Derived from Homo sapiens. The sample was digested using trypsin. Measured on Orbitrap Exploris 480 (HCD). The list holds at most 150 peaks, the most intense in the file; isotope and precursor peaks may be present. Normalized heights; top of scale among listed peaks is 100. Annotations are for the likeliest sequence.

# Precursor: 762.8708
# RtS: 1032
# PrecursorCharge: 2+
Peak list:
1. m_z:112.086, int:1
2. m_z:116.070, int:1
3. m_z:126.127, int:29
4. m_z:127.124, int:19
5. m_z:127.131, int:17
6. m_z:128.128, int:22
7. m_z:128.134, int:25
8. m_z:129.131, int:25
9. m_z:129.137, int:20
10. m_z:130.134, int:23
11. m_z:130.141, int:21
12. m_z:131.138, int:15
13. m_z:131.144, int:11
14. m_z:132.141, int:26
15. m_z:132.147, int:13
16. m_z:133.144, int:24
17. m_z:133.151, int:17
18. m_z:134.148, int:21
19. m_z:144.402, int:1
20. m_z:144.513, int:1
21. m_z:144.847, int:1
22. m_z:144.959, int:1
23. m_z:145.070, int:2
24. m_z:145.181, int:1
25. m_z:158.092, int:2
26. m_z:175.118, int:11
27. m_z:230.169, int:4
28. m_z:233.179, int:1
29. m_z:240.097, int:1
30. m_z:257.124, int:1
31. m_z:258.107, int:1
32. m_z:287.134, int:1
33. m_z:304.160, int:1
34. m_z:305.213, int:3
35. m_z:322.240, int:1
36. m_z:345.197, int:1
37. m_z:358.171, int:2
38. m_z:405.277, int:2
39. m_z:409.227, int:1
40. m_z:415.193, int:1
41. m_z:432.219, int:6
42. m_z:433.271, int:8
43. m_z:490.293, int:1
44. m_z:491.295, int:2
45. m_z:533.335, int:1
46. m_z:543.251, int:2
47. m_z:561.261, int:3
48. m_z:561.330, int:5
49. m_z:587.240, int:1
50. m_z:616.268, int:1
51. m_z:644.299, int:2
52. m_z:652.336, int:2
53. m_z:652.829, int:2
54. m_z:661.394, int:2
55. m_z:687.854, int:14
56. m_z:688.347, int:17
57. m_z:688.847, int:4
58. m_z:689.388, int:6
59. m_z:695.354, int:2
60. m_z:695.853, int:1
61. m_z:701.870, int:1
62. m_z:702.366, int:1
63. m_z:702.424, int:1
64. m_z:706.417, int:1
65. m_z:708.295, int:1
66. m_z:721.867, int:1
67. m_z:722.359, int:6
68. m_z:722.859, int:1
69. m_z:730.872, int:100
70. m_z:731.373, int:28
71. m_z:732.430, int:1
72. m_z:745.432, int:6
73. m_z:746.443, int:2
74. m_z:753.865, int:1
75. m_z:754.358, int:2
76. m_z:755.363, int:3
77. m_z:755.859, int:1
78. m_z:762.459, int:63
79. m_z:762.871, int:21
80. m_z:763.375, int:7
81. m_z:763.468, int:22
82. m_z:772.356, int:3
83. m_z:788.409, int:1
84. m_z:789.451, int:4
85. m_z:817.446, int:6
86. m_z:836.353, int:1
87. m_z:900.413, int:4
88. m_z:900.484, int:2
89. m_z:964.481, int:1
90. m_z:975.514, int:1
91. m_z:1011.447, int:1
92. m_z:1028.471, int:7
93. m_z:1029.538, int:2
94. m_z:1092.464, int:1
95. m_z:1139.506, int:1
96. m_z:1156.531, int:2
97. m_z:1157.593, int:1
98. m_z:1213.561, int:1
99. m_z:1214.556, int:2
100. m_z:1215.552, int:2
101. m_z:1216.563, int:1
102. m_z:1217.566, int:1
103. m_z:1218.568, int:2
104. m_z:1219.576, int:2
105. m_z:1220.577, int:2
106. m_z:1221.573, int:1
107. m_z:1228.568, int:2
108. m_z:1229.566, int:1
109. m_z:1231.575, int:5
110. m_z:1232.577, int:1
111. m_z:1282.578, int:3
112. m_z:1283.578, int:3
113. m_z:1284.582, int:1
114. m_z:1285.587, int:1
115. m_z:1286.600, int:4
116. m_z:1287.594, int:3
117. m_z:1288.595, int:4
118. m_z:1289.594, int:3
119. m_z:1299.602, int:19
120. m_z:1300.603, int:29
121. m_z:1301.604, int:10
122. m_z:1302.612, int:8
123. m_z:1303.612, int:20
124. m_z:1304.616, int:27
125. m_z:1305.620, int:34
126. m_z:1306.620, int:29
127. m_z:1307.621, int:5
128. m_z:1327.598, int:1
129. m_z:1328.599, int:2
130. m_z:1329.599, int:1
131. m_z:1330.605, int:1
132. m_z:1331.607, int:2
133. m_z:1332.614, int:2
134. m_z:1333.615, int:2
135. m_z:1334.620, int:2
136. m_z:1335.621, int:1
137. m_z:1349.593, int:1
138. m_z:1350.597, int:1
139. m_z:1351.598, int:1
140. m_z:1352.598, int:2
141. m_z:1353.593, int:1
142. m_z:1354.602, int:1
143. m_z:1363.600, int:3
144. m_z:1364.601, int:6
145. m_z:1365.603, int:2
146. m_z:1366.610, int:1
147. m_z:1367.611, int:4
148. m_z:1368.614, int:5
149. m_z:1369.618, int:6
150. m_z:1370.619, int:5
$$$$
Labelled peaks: 175.118 -> y1; 304.160 -> y2; 432.219 -> y3; 561.261 -> y4; 708.295 -> y5; 836.353 -> y6; 1092.464 -> y8; 433.271 -> b1; 561.330 -> b2; 689.388 -> b3; 817.446 -> b4; 964.481 -> b5; 158.092 -> y1-NH3; 287.134 -> y2-NH3; 415.193 -> y3-NH3; 543.251 -> y4-H2O; 644.299 -> y5-CH4SO; 772.356 -> y6-CH4SO; 900.413 -> y7-CH4SO; 1028.471 -> y8-CH4SO; 900.484 -> b5-CH4SO; 1332.614 -> b8-H2O; 405.277 -> a1; 533.335 -> a2; 661.394 -> a3; 789.451 -> a4; 730.872 -> precursor-CH4SO++; 753.865 -> precursor-H2O++; 754.358 -> precursor-NH3++; 762.871 -> precursor++; 112.086 -> immonium R-NH3; 305.213 -> tag ion; 126.127 -> tag reporter; 127.124 -> tag reporter; 127.131 -> tag reporter; 128.128 -> tag reporter; 128.134 -> tag reporter; 129.131 -> tag reporter; 129.137 -> tag reporter; 130.134 -> tag reporter; 130.141 -> tag reporter; 131.138 -> tag reporter; 131.144 -> tag reporter; 132.141 -> tag reporter; 132.147 -> tag reporter; 133.144 -> tag reporter; 133.151 -> tag reporter; 134.148 -> tag reporter; 731.373 -> precursor-CH4SO++ isotope; 763.375 -> precursor++ isotope; 1333.615 -> b8-H2O isotope; 1334.620 -> b8-H2O 2nd isotope; 1335.621 -> b8-H2O 3rd isotope
Best hit: (tmtpro)-QQQQM(ox)EQER, probability 0.90
Mods: a TMTpro tag on the N-terminus and oxidation on M5
Chemical formula: C54[13C]7H102N18[15N]2O23S
Mass error: -3.4 ppm
Share of listed intensity explained: 56%
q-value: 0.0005
Protein: Plectin (PLEC, Q15149)
Organism: Homo sapiens
Observed mass: 1523.727 Da